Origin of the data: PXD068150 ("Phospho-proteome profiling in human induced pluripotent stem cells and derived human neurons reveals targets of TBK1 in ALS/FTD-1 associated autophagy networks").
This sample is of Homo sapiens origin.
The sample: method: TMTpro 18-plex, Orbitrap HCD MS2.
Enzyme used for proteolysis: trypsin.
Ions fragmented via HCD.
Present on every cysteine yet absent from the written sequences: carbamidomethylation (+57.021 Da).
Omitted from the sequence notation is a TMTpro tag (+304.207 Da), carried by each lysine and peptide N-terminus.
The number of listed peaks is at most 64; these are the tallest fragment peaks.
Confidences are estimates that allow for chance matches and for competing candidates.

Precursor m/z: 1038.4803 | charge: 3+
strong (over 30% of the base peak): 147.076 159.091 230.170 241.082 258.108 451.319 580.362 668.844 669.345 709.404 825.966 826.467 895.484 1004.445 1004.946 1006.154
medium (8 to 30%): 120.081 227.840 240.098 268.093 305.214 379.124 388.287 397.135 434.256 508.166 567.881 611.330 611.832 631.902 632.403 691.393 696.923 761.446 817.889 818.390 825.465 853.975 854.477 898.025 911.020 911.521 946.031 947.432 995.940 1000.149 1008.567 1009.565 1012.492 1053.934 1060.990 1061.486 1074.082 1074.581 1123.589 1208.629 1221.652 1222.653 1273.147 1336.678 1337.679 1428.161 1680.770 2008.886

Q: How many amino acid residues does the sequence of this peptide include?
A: Number of residues: 20.

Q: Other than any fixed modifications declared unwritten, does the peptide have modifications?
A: Yes, as follows: phosphorylation on S11.

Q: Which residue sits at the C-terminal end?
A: K, lysine.

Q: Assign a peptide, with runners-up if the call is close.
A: {"ERIQQFDDGGS(ph)DEEDIWEEK": 0.99}

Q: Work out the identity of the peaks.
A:
y1 451.319
y2 580.362
y3 709.404
y4 895.484
y5 1008.567
y6 1123.589
b1 434.256
b7 1221.652
b7^2+ 611.330
b8 1336.678
b8^2+ 668.844
y3-18 691.393
b12-98^2+ 817.889
b15-98^2+ 1004.445
b16-98^2+ 1060.990
immonium F 120.081
immonium W 159.091
cleaved tag 305.214
b7^2+ iso1 611.832
b8^2+ iso1 669.345
b12-98^2+ iso1 818.390
b15-98^2+ iso1 1004.946
b16-98^2+ iso1 1061.486
b7 iso1 1222.653
b8 iso1 1337.679

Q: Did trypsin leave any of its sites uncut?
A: 1 skipped, after R2.

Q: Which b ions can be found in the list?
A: b1, b7 and b8.